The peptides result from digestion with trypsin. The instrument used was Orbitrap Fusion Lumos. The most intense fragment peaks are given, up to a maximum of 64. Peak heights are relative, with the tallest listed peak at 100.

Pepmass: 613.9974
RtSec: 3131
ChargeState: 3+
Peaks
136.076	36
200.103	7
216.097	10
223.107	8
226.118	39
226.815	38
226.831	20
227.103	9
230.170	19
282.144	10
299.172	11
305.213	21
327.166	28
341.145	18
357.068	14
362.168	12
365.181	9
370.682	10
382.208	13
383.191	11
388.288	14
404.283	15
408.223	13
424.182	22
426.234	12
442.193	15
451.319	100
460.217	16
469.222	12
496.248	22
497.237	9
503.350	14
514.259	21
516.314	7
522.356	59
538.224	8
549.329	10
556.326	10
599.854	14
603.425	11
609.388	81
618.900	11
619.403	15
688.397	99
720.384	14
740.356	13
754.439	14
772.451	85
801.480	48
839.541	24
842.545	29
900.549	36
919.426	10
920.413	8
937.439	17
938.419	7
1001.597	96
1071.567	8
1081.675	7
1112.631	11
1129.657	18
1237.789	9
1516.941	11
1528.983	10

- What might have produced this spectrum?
  QAVTNPENTIYSAK[TMTpro]
Chance of being right: 0.99

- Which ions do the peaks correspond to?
  Y immonium = 136.08, b_2+ = 200.10, b_3-NH3+ = 282.14, b_3+ = 299.17, tag ion = 305.21, int(NPE) = 341.15, b_4-H2O+ = 382.21, b_4-NH3+ = 383.19, int(TNPE) = 442.19, y_1+ = 451.32, b_5-H2O+ = 496.25, b_5-NH3+ = 497.24, b_5+ = 514.26, y_2+ = 522.36, y_3+ = 609.39, b_7+ = 740.36, y_4-H2O+ = 754.44, y_4+ = 772.45, b_9-H2O+ = 937.44, b_9-NH3+ = 938.42

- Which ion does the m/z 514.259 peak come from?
  The ion at m/z 514.259 is b_5+, corresponding to the first 5 residues (QAVTN), charge 1+.

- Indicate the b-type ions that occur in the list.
  b2, b3, b5 and b7.

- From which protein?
  Chaperone protein DnaK (dnaK, Q6MNF8), residues 57 to 70.